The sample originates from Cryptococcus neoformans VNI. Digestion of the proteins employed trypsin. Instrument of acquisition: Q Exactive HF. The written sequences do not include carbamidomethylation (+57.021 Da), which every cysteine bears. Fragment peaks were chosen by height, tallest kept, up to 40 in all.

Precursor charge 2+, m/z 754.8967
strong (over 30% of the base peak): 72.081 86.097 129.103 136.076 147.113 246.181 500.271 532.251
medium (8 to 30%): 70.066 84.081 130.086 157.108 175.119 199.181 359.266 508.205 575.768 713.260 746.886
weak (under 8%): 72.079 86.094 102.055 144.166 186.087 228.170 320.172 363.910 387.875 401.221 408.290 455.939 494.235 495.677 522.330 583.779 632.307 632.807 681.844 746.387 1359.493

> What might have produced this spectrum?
{"RYPDGNGLNYLVK": "99%"}

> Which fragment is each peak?
ion	m/z
y1	147.113
y2	246.181
y3	359.266
y4	522.330
b2	320.172
b4	532.251
b9(2+)	494.235
b10(2+)	575.768
b11(2+)	632.307
b12(2+)	681.844
y1-18	129.103
y1-17	130.086
y2-18	228.170
prec-17(2+)	746.387
Imm-P	70.066
Imm-V	72.081
Imm-K-17	84.081
Imm-L/I	86.097
Imm-Y	136.076
b11(2+) isotope	632.807
prec-17(2+) isotope	746.886